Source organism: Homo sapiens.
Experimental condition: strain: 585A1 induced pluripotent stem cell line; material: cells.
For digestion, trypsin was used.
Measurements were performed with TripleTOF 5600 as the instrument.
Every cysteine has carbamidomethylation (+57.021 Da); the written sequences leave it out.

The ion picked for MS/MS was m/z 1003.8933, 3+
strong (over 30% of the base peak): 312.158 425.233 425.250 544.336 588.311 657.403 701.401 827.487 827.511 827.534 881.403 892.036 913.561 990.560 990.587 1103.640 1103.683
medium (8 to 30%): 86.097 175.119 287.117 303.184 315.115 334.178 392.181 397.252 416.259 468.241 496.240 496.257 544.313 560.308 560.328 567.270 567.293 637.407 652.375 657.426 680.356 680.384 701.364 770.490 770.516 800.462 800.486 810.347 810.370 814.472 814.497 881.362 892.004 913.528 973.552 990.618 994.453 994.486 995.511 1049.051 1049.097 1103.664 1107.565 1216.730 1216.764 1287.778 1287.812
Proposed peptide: IVPVDIYIPGCPPTAEALLYGILQLQR
Posterior probability: 99%
PTMs: only the fixed ones; Elemental formula: C140H225N33O38S; Theoretical neutral mass: 3008.6409 Da; Error: +5.7 ppm; Intensity explained: 26%; Bond coverage: 13 of 26; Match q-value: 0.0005; Source protein: NADH dehydrogenase [ubiquinone] iron-sulfur protein 7, mitochondrial (NDUFS7, O75251); Location: 173-199; Neutral mass: 3008.658 Da; Residues whose order the peaks leave open: I1-Y7, P9-C11, P12-E16, L25-Q26
Peak annotations:
- imm. L/I, 86.097
- y1, 175.119
- int DIY, 392.181
- y3, 416.259
- int PPTAE, 496.240
- y4, 544.313
- y5, 657.403
- y6, 770.490
- b7, 800.462
- y7, 827.511
- y16^2+, 892.004
- b8, 913.528
- y8-17, 973.552
- y8, 990.560
- y19^2+, 1049.051
- y9, 1103.664
- y10, 1216.730
- y11, 1287.778